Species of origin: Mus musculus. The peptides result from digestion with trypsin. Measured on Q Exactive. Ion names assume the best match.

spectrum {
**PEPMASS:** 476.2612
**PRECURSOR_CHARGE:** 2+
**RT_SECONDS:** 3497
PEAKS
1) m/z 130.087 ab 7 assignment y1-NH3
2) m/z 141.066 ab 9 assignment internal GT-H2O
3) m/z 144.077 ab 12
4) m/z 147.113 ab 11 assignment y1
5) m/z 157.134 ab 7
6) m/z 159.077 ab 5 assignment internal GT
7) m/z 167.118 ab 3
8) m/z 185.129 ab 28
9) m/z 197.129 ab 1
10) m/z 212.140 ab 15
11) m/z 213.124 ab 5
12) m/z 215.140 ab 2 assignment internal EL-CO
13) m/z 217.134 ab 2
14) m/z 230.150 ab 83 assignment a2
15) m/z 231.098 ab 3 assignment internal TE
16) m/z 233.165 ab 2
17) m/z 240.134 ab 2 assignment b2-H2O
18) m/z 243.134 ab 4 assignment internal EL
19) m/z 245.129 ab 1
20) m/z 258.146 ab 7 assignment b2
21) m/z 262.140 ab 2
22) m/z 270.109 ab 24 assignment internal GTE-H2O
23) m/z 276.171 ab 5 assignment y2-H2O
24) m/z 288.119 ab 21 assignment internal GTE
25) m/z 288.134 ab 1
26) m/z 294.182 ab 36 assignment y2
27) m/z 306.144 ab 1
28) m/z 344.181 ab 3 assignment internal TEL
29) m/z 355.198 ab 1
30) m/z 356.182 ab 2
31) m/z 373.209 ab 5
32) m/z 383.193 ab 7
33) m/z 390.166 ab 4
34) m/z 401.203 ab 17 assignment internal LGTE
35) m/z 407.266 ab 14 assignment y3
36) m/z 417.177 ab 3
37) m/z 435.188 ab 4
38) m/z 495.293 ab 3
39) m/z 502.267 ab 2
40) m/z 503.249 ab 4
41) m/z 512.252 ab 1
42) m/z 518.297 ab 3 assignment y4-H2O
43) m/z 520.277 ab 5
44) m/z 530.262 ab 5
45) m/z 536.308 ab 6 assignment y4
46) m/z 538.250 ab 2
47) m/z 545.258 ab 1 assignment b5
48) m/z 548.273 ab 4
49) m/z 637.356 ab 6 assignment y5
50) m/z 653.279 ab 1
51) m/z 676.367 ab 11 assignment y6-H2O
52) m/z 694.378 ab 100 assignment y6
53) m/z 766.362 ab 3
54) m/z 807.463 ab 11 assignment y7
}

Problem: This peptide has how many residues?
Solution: The peptide has 8 residues.

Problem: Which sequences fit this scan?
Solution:
- [Carbamidomethyl]-SLGTELFK (confidence 90%)

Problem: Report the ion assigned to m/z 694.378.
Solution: Peak m/z 694.378 -> y6: the last 6 residues (GTELFK), charge 1+.

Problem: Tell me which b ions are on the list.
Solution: b2 and b5.

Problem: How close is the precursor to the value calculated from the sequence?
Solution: The calculated m/z comes out at 476.2609, for an error of +0.6 ppm.

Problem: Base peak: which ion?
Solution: Ion y6 is the peak at m/z 694.378: the last 6 residues (GTELFK), charge 1+.